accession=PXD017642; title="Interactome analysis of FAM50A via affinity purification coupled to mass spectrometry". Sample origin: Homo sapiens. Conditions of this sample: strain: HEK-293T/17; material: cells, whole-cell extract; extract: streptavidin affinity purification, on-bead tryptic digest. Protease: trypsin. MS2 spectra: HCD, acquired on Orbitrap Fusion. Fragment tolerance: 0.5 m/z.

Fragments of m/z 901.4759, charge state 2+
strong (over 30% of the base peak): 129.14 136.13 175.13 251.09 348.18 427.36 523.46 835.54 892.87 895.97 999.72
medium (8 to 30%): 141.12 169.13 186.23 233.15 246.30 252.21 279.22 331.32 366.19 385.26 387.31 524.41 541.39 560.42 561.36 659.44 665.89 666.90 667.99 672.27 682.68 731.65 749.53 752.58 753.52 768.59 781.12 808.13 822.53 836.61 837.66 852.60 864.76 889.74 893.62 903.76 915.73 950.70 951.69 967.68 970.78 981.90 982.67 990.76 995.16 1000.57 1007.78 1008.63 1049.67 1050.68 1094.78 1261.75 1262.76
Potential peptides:
1) KLGKNPDVDTSFLPDR: confident, 99%
Modified residues: none | Chemical formula: C79H128N22O26 | Mass error: +0.1 ppm | Backbone bonds with an ion: 10 of 15 | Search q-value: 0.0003 | Protein's organism: Homo sapiens | Precursor neutral mass: 1800.937 Da | Order not shown by the fragments: P6-D7, T10-L13, P14-D15
Peak annotations: 175.13 (y1), 387.31 (y3), 427.36 (b4), 523.46 (b5-H2O), 541.39 (b5), 752.58 (y13++), 753.52 (b7), 781.12 (y14++), 835.54 (y7), 836.61 (y7 M+1), 837.66 (y15++), 852.60 (b8), 892.87 (parent-H2O++), 967.68 (b9), 1049.67 (y9), 1261.75 (y11), 1262.76 (y11 M+1)